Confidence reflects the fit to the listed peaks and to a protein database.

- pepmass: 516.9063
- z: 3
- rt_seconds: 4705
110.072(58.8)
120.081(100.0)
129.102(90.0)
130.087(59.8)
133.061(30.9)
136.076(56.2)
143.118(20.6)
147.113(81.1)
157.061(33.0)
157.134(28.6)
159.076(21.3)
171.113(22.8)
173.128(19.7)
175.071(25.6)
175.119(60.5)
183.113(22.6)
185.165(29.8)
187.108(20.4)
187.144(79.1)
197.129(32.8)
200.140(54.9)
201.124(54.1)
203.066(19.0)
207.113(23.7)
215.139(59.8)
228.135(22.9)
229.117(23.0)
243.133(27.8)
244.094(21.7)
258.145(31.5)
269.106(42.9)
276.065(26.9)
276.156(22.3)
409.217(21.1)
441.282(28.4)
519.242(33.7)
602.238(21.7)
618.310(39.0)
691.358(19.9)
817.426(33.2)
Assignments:
ion	m/z
y1	147.113
y2	276.156
y4	519.242
y5	618.310
b2	269.106
b5	602.238
y1-H2O	129.102
y1-NH3	130.087
y2-H2O	258.145
immonium H	110.072
immonium F	120.081
Shortlist:
- HMAFDSELVENEK (prob. 99%)
Mods: none; Chemical formula: C66H101N17O24S; Calculated monoisotopic mass: 1547.6926 Da; Precursor mass error: +2.9 ppm; Share of listed intensity explained: 38%; Bond coverage: 6 of 12; Stretches of unproven order: H1-M2, A3-D5, S6-L8, E10-N11

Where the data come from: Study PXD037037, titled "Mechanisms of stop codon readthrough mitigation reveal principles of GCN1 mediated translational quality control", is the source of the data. Species listed for the study: Caenorhabditis elegans and Homo sapiens. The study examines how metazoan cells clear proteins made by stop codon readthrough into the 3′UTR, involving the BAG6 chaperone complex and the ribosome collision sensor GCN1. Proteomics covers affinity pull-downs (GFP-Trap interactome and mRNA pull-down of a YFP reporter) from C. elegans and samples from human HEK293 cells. The sample was digested using trypsin. Setup: Q Exactive HF, HCD.